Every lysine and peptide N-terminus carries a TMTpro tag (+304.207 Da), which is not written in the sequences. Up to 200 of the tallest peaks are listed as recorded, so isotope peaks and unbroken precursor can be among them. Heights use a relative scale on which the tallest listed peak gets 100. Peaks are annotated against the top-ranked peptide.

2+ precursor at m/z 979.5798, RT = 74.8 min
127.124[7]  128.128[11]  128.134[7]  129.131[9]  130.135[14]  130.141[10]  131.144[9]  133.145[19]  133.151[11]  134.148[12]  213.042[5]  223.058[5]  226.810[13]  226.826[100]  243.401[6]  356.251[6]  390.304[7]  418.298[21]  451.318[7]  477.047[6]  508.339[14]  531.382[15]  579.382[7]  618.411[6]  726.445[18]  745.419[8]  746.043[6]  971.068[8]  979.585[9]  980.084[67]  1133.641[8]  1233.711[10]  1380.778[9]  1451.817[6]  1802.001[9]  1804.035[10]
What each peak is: reporter = 127.124; reporter = 128.128; reporter = 128.134; reporter = 129.131; reporter = 130.135; reporter = 130.141; reporter = 131.144; reporter = 133.145; reporter = 133.151; reporter = 134.148; a1 = 390.304; b1 = 418.298; y1 = 451.318; y2 = 508.339; b2 = 531.382; y3 = 579.382; b3 = 618.411; y4 = 726.445; p-NH3 2+ = 971.068; p 2+ = 979.585; b8 = 1133.641
Interpretation: ILSNQSSVVFAGK (secure)
Modifications: only the fixed ones
Chemical formula: C76[13C]14H150N18[15N]4O25
Calculated monoisotopic mass: 1957.1494 Da
Precursor mass error: -2.2 ppm
Bonds covered: 8 of 12
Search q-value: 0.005
From protein: Alanine racemase (alr, Q6MIN0)
Order not shown by the fragments: N4-V8

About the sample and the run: Sample from Bdellovibrio bacteriovorus HD100. Sample conditions: strain: HD100 and K-12 MG1655; material: cell pellet; genotype: wild type; medium: Ca/HEPES buffer. The sample was digested using trypsin. Acquisition was done on Orbitrap Fusion Lumos.